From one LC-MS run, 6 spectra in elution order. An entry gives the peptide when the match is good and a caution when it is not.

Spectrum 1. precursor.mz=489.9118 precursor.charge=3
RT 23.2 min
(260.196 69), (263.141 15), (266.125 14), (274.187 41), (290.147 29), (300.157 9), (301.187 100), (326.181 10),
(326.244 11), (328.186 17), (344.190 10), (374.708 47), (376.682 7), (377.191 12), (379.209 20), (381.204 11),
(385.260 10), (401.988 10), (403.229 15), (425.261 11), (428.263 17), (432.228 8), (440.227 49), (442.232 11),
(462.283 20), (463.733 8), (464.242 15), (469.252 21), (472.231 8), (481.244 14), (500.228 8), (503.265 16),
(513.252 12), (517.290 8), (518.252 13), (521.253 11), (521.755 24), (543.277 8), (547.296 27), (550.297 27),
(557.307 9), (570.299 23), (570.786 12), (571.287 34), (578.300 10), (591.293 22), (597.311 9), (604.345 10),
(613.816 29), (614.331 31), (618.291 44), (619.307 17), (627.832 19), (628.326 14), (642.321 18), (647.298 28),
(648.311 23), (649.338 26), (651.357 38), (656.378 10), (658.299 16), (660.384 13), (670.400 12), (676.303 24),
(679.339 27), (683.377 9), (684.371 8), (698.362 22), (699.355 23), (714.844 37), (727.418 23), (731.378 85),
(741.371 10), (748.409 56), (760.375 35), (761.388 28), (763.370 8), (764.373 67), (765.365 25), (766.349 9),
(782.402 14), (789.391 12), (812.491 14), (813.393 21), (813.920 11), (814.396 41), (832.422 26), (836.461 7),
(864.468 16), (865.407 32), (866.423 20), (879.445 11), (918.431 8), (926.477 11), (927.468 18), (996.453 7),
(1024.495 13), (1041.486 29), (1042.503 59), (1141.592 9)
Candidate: YRPDGSIEFLDR - 0.75 or other - 0.25
Ions assigned:
440.227 y7^2
290.147 y2
647.298 b11^2
761.388 a7
550.297 y4
679.339 y5
676.303 b6
648.311 a6
658.299 b6-H2O
403.229 y3
789.391 b7
879.445 y7
918.431 b8

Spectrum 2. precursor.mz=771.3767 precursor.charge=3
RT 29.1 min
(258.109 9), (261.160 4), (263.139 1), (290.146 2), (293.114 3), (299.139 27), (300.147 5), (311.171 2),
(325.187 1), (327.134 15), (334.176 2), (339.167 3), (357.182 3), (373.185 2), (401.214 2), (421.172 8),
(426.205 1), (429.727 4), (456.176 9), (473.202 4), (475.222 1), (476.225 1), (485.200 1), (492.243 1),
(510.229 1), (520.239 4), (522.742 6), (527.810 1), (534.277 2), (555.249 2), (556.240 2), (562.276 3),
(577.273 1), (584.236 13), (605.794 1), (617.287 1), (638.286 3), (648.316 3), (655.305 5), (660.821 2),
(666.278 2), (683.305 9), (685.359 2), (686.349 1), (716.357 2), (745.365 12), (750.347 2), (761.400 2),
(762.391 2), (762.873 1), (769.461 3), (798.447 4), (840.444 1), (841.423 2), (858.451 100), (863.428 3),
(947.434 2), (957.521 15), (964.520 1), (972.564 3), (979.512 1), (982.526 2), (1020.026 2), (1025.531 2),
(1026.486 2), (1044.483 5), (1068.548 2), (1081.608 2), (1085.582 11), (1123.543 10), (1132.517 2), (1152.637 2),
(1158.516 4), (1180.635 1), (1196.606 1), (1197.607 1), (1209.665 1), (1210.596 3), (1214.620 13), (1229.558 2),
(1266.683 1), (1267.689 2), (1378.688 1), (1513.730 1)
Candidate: YYEQVPLNLMDRAFPGENR - 0.60 or other - 0.40
Ions assigned:
299.139 a2
327.134 b2
584.236 b4
683.305 b5
456.176 b3
421.172 internal-YEQ
522.742 y9-NH3^2
655.305 a5
1044.483 y9-NH3
520.239 internal-YEQV
556.240 a4
555.249 y5-NH3
373.185 internal-AFPG
666.278 b5-NH3
475.222 y4
325.187 internal-QVP
Looks chimeric with: GYLSPYFVTDPER (2+, m/z 772.37): b3 334.176, y3 401.214, y5 617.287, y6 716.357, y7 863.428, y8 1026.486, y9 1123.543

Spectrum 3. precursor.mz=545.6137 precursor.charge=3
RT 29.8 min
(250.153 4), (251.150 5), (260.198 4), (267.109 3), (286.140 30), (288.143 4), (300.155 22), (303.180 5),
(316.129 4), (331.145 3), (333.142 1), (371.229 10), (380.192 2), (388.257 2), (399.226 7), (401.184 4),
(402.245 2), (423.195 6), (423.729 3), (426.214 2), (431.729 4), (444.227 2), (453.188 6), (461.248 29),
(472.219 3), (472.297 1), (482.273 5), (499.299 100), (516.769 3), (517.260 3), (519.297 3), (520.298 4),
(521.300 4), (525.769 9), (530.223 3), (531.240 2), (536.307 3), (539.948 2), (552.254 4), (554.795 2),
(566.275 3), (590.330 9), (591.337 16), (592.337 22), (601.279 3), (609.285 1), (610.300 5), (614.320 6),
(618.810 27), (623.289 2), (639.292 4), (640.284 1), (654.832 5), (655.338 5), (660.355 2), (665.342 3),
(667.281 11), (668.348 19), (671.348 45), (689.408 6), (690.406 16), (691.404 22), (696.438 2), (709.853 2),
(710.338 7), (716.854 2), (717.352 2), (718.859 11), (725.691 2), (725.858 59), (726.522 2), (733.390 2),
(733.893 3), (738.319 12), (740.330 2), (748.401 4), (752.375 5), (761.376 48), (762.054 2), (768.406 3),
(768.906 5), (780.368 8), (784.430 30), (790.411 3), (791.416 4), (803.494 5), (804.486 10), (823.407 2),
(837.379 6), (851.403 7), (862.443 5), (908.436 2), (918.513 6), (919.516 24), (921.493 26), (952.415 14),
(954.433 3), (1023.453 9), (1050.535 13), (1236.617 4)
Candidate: unassigned

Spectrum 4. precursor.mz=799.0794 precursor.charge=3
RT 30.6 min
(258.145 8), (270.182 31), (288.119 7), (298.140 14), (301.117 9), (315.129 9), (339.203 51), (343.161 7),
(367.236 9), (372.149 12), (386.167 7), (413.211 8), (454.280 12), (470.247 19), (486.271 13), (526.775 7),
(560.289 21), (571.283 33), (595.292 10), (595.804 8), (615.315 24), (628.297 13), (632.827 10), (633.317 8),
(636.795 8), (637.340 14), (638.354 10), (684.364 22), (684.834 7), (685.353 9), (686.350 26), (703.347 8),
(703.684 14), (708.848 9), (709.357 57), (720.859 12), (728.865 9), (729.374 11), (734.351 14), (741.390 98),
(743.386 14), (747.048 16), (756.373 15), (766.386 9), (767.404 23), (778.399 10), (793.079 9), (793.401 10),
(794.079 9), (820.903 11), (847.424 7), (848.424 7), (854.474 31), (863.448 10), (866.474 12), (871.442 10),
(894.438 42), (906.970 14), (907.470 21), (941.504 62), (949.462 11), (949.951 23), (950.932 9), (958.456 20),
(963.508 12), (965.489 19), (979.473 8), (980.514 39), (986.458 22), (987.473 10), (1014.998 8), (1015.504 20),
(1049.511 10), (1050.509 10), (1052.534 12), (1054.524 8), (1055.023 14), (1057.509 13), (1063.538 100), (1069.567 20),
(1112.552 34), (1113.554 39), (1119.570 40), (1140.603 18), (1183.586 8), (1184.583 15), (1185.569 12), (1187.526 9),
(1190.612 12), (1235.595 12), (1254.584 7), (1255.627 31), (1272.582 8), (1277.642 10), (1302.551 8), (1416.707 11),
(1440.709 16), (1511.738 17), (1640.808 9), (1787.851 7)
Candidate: no reliable match
Several fragments fit a peptide of similar m/z: RSPLPSEVNPEAPSGLDQLFDK (3+, m/z 799.40): b4 454.280, b7 767.404, b8 866.474, b9 980.514, y10 1119.570, y11 1190.612, b12 1277.642, y13 1416.707

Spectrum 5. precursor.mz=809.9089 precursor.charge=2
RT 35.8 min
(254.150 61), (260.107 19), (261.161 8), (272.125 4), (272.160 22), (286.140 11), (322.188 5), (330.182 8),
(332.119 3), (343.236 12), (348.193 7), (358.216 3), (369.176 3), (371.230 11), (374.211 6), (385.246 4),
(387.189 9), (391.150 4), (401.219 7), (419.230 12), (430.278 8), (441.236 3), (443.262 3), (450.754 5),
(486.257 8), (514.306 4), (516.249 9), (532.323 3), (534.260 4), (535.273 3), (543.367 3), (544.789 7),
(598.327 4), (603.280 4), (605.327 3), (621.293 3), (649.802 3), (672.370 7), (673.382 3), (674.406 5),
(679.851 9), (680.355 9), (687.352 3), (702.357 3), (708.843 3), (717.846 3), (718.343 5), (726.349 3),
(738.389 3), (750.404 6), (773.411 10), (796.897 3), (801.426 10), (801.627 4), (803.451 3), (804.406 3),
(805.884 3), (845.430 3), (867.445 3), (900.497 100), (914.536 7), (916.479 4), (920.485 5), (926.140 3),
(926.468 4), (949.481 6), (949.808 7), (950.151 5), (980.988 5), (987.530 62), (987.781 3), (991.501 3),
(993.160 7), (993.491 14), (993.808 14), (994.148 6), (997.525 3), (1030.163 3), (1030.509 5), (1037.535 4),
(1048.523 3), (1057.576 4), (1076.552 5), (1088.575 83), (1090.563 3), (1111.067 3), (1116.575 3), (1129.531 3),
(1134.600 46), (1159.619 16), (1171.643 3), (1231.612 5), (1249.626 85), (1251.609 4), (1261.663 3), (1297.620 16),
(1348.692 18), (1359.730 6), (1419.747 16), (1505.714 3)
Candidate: no peptide assigned
Several fragments fit a peptide of similar m/z: FLSLAPAFTPELASR (2+, m/z 810.44): b2 261.161, b3 348.193, y6 672.370, y7 773.411, y8 920.485, y10 1088.575, y13 1359.730

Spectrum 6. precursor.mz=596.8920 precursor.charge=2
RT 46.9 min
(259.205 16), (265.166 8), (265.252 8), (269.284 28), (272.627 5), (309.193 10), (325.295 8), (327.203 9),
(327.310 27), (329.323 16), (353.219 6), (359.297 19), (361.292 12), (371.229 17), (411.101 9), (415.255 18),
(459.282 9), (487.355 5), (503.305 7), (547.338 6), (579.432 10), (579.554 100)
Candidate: unassigned

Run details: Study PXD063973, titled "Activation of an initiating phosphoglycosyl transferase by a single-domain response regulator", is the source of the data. Biological source: Myxococcus xanthus DK 1622. The sample: strain: DK1622 background; material: cells. The digestion used trypsin. Instrument = Orbitrap Exploris 480; fragmentation = HCD.